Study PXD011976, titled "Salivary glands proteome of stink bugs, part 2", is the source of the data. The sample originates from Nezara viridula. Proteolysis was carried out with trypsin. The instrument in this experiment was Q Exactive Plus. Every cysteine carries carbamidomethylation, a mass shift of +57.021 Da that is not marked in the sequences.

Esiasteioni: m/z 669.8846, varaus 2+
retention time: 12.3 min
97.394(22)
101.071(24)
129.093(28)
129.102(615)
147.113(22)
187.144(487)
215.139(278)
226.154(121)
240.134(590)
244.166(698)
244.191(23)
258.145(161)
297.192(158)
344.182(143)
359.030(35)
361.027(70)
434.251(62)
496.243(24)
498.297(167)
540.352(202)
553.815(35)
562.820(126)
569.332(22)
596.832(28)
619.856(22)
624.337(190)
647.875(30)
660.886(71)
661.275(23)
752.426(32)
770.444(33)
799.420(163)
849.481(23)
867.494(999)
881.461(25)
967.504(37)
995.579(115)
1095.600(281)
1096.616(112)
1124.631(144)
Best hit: TIEKPTEPAKPK
Assignment confidence: 99%
Other candidates: none close
Monoisotopic mass: 1337.7555 Da
Precursor error: -0.6 ppm
Explained intensity: 92%
Backbone bonds with an ion: 8 of 11
Source protein: Large ribosomal subunit protein eL33 (NEZAVI_LOCUS12066, A0A9P0HKL9)
Residues: 25-36
Species: Nezara viridula
Order not fixed by the main ion series: T1-I2, T6-E7, P8-A9
Peak identities: 147.113 -> y1 +K, 244.166 -> y2 +P, 540.352 -> y5 +PAK, 770.444 -> y7 +TE, 867.494 -> y8 +P, 434.251 -> y8 2+, 498.297 -> y9 2+ +K, 1124.631 -> y10 +E, 562.820 -> y10 2+, 215.139 -> b2 +TI, 344.182 -> b3 +E, 569.332 -> b5 +KP, 799.420 -> b7 +TE, 967.504 -> b9 +PA, 1095.600 -> b10 +K, 596.832 -> b11 2+ +P, 129.102 -> y1-H2O, 226.154 -> y2-H2O, 752.426 -> y7-H2O, 849.481 -> y8-H2O, 553.815 -> y10-H2O 2+, 187.144 -> a2, 660.886 -> precursor-H2O 2+, 240.134 -> internal-EK-H2O, 258.145 -> internal-EK, 297.192 -> internal-PAK, 496.243 -> internal-PTEPA, 624.337 -> internal-PTEPAK